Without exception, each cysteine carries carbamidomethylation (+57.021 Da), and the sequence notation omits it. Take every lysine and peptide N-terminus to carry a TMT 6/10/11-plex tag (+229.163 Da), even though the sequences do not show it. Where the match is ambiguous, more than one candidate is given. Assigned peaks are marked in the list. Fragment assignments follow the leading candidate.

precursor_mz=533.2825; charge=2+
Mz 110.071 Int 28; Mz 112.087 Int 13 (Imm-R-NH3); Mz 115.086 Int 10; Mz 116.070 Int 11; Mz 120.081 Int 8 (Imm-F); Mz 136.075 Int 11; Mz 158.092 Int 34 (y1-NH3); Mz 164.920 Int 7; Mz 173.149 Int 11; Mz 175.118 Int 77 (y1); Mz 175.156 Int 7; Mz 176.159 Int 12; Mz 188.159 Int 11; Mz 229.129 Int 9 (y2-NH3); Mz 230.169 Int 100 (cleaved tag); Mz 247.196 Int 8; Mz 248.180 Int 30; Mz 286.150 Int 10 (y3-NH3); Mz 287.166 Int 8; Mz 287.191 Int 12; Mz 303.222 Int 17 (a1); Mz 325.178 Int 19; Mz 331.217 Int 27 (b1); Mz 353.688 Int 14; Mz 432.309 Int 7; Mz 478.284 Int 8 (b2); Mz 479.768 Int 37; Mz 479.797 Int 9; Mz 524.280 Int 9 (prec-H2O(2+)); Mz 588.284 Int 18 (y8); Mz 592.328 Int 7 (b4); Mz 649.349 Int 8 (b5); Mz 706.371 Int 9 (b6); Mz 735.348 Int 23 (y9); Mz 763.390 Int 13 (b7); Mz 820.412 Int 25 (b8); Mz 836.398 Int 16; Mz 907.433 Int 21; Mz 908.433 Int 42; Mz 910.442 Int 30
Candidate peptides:
1. TFGGGGGGAR: 99%
Mass error: -5.8 ppm | Matched intensity: 53% | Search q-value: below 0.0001 | Taxon: Mus musculus | Observed mass: 1064.550 Da | Residues the ladder does not order: none

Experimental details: In terms of species, the sample is from Mus musculus. Conditions of this sample: material: CD4+ T cell blasts; extract: streptavidin affinity purification; mixed: p110δ-AviTag vs control pull-down, unstimulated vs TCR-stimulated. enzyme=trypsin. These are HCD spectra acquired on Q Exactive Plus.